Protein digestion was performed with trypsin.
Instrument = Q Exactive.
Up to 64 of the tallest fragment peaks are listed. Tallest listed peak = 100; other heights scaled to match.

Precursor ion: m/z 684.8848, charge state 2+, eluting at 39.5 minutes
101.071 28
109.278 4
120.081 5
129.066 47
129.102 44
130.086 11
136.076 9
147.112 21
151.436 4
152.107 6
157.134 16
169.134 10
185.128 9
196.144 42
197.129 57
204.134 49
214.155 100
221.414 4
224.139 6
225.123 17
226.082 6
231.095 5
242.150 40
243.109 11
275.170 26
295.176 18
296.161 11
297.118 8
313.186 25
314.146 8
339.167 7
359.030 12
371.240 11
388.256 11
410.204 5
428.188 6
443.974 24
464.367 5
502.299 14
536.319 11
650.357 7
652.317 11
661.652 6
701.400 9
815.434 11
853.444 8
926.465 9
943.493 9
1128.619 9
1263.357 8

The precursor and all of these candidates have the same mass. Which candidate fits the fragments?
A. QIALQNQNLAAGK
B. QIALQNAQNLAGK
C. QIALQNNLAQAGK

B

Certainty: firm, 99%
Peak labels: a1 (101.071), internal-AG (129.066), y1-H2O (129.102), y1-NH3 (130.086), y1 (147.112), internal-IA-CO (157.134), internal-IA (185.128), y2 (204.134), a2 (214.155), b2-H2O (224.139), b2-NH3 (225.123), b2 (242.150), internal-QN (243.109), y3 (275.170), b3-H2O (295.176), b3-NH3 (296.161), b3 (313.186), internal-QNA (314.146), y4 (388.256), internal-NAQN (428.188), y5 (502.299), b5-H2O (536.319), b6-H2O (650.357), y7 (701.400), y8 (815.434), y9-NH3 (926.465), y9 (943.493)